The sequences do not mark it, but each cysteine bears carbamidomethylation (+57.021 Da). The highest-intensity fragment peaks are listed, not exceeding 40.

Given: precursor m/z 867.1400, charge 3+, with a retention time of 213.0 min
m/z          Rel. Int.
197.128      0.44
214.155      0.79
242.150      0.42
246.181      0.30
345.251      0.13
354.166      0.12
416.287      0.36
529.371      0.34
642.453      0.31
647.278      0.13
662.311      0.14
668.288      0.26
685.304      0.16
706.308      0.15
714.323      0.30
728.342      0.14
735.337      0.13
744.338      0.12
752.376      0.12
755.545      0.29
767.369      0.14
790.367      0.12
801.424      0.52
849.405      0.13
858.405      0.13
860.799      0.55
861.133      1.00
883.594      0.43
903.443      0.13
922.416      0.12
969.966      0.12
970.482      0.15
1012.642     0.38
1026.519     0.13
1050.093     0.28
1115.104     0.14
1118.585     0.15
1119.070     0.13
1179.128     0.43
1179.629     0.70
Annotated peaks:
  246.18 y2
  345.25 y3
  416.29 y4
  529.37 y5
  642.45 y6
  755.55 y7
  883.59 y8
  1012.64 y9
  1050.09 y19^2
  1179.13 y21^2
  242.15 b2
  858.41 b15^2
  354.17 b3-17
  728.34 b13-18^2
  849.41 b15-18^2
  969.97 b17-18^2
  1026.52 b18-18^2
  1118.59 b20-18^2
  1119.07 b20-17^2
  214.16 a2
  860.80 precursor-18^3
  861.13 precursor-17^3
  1179.63 y21^2 13C
Shortlist: {"QIEETIDRETSGNLEQLLLAVVK as its M+1 isotope": "90%"}
Mods: none
Calculated mass: 2597.3912 Da
Protein match: Annexin A5 (ANXA5, P08758)
Protein positions: 220-242
Organism: Homo sapiens
Precursor neutral mass: 2598.398 Da (M+1 peak)
Residues whose order the peaks leave open: Q1-I2, T5-L14, V22-K23

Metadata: Organism of origin: Homo sapiens. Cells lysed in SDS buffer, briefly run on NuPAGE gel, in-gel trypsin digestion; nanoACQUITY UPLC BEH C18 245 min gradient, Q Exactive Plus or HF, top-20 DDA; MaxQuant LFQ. Experimental condition: material: cultured cells; medium: RPMI 1640 with 10% fetal calf serum. Ion dissociation was performed by HCD.